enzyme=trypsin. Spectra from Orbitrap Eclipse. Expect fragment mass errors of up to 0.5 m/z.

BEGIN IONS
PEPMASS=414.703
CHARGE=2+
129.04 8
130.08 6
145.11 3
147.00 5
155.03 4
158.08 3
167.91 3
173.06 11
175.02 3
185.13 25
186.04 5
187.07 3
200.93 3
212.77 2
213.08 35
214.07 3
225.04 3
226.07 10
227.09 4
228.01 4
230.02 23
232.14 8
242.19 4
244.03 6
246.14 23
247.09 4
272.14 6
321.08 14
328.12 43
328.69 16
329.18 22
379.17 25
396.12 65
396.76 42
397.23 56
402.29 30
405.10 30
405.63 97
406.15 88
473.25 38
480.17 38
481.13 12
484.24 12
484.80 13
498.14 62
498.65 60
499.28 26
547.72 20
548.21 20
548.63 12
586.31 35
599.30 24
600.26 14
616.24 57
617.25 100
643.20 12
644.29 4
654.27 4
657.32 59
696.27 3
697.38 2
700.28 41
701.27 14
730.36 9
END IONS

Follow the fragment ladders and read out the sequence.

Since the precursor at m/z 414.703 has charge 2+, its neutral mass is 827.391 Da.

Here is the y series, read from the C-terminus and starting from water plus a proton (19.018):
y1 175.02: +156.00 = R
y2 232.14: +57.12 = G
y3 379.17: +147.03 = F
y4 480.17: +101.00 = T
y5 643.20: +163.03 = Y
y6 700.28: +57.08 = G
Remaining mass between the last y ion and MH+: 128.12 = a gap consistent with K/Q, or A + G

The b series goes from the N-terminus, and its starting value is a proton (1.007):
b? 129.04: +128.03 = a gap consistent with K/Q, or A + G
b? 654.27: +525.23 = a gap, not read here
From the final b ion to the whole peptide (MH+ minus water): 156.12 = R

Putting the steps together: [128.03]GYTFGR. This is not a full sequence.

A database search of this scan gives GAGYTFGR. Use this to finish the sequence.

GA accounts for the 128.03 gap (calc. 128.059).
The whole peptide comes to 827.393 Da, against 827.391 measured.

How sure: 0.99
Identified fragments: y1 175.02, y2 232.14, y3 379.17, y4 480.17, y5 643.20, y6 700.28, b2 129.04, b7 654.27, b3-H2O 167.91, p-H2O++ 405.63, y4 isotope 481.13, y5 isotope 644.29, y6 isotope 701.27